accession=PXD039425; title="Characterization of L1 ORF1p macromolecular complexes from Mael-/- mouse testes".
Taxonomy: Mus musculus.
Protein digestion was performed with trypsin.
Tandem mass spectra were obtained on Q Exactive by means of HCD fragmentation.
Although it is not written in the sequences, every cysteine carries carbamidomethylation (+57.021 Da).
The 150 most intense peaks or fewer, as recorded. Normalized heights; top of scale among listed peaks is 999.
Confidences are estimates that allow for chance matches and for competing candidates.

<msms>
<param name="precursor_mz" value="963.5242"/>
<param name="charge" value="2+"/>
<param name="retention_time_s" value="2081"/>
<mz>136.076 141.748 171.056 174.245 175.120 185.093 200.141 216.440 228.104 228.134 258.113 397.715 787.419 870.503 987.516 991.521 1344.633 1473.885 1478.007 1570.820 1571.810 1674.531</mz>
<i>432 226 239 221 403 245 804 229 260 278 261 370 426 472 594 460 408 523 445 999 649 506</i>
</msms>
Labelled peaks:
175.120 → y1 +R
987.516 → y8
1570.820 → y14
228.134 → b2 +NL
200.141 → a2
Candidate sequences:
- NLKGGLQEVAEQLELER	probable
Mods: none | Share of listed intensity explained: 33% | Source protein: CCR4-NOT transcription complex subunit 7 (Cnot7, Q60809) | Species: Mus musculus | Measured neutral mass: 1925.034 Da | Order not fixed by the main ion series: N1-L2, G4-V9, A10-E16